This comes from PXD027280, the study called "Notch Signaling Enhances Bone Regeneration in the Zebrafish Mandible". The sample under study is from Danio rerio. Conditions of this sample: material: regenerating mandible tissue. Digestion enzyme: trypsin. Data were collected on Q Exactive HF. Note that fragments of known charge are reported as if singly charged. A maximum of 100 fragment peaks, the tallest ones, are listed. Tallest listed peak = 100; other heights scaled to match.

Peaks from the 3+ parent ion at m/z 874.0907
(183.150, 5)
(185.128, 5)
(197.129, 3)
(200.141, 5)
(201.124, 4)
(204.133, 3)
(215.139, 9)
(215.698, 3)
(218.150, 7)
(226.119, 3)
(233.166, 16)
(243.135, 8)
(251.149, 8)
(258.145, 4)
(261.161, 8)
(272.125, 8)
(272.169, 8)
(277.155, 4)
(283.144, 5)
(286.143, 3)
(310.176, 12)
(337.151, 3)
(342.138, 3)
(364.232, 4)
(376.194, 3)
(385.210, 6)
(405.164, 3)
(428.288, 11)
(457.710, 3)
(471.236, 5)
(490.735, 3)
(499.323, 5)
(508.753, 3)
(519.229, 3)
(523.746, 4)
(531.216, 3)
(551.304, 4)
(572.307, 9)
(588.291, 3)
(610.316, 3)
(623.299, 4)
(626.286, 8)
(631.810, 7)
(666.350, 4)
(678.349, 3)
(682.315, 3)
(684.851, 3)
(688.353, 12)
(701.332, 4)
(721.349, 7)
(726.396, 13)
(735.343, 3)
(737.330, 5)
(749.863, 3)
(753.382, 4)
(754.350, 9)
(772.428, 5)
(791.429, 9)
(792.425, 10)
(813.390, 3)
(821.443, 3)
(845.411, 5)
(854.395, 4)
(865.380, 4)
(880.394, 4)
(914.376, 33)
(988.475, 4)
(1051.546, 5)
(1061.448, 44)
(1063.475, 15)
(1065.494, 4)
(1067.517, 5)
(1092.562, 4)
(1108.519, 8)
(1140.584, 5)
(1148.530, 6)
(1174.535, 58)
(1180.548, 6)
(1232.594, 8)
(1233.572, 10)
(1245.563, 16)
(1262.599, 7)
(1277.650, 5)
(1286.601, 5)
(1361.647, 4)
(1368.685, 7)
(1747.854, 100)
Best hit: LHIAQDINQDNLALFC[Carbamidomethyl]QSYNSR
Confidence: 99%
Modifications: carbamidomethylation on C16; Elemental formula: C112H174N34O37S; Theoretical neutral mass: 2619.2500 Da; Mass error: +0.1 ppm; Share of listed intensity explained: 33%; Backbone bonds with an ion: 12 of 21; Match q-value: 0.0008; Residues the ladder does not order: L1-H2, A4-D6, N8-N11, S18-Y19, N20-R22
Peak identities: 251.149 b2; 364.232 b3; 376.194 y3; 508.753 b9-NH3^2; 623.299 y10^2; 626.286 y5; 631.810 b11^2; 678.349 b6; 688.353 b12^2; 737.330 y6-NH3; 754.350 y6; 791.429 b7; 914.376 y7; 1061.448 y8; 1174.535 y9; 1245.563 y10; 1262.599 b11